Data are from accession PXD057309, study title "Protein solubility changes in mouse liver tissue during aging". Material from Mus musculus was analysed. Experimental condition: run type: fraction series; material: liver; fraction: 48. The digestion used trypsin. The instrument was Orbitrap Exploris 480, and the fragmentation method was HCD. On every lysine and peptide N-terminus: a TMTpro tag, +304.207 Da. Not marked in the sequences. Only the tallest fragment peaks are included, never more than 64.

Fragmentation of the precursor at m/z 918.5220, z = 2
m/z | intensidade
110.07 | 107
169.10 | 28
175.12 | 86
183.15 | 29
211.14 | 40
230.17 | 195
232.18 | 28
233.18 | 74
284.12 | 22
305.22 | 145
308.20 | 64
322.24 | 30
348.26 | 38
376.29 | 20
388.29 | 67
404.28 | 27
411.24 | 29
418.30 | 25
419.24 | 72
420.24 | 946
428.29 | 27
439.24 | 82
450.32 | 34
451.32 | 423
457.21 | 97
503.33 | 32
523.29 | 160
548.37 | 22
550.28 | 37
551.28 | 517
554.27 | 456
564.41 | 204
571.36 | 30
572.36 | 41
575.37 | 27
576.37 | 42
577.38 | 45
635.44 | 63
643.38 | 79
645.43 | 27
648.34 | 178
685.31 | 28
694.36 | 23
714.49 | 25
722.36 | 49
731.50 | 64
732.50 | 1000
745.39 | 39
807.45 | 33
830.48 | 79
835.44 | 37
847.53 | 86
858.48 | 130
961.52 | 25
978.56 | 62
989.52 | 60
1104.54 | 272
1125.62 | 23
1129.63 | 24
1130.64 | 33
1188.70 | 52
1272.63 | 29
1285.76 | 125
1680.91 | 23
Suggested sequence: DMPPLMDPALK (99%)
Mods: only the fixed ones
Elemental formula: C70[13C]14H140N14[15N]4O22S2
Error: +6.1 ppm
Intensity explained: 79%
Backbone bonds with an ion: 10 of 10
Taxon: Mus musculus
Assigned peaks: 732.50 is y4 | 420.24 is b1 | 551.28 is b2 | 554.27 is internal-PPLMD | 451.32 is y1 | 1104.54 is b7 | 564.41 is y2 | 648.34 is b3 | 523.29 is a2 | 305.22 is cleaved tag | 858.48 is b5 | 1285.76 is y9 | 457.21 is internal-PLMD | 847.53 is y5 | 439.24 is internal-MPPL | 643.38 is y9^2+ | 830.48 is a5 | 308.20 is internal-PPL | 635.44 is y3 | 978.56 is y6 | 989.52 is b6 | 1188.70 is y8 | 211.14 is internal-PL | 745.39 is b4 | 183.15 is internal-PL-CO | 1272.63 is b9 | 169.10 is internal-PA | 961.52 is a6 | 714.49 is y4-H2O | 284.12 is internal-DPA